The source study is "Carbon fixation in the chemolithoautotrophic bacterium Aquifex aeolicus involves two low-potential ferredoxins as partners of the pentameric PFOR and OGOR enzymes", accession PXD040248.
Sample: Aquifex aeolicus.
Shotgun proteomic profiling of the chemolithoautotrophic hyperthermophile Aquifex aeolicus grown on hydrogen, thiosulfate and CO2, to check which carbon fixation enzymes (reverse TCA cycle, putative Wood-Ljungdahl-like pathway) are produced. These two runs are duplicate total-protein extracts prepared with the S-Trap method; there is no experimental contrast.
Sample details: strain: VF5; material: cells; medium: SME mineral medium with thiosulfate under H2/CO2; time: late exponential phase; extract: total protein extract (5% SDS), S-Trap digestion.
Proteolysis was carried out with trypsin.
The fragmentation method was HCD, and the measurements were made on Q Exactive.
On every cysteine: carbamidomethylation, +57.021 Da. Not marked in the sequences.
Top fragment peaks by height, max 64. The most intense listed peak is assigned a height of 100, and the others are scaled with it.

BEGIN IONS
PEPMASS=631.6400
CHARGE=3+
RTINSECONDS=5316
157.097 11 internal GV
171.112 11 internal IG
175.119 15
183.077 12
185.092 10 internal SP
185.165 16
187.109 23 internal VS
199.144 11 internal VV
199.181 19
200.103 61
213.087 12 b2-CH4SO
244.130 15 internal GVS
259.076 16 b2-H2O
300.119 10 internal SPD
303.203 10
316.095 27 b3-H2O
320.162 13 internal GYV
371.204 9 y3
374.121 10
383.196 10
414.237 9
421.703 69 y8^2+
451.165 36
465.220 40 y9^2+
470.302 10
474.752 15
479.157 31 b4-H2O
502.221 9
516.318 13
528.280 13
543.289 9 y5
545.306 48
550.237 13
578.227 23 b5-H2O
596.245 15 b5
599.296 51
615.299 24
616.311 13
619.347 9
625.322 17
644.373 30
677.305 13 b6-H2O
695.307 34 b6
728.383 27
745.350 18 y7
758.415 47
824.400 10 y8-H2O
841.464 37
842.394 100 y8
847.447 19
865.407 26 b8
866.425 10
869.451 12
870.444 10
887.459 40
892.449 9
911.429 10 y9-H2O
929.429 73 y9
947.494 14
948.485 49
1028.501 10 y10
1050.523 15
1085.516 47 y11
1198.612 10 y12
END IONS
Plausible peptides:
1) EM[Oxidation]GYVVIGVSPDSTASHK (99%)
Mods: oxidation on M2
Chemical formula: C81H129N21O29S
Precursor mass error: -0.2 ppm
Cleavages seen: 9 of 17
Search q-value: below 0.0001
Protein's organism: Aquifex aeolicus
Precursor neutral mass: 1891.898 Da
Looks chimeric with: LLKDEELYENVNQGVK/3 at m/z 631.00, with y3 303.203, y5 545.306, y6 644.373, b6 728.383, y7 758.415, b7 841.464, y8 887.459, y9 1050.523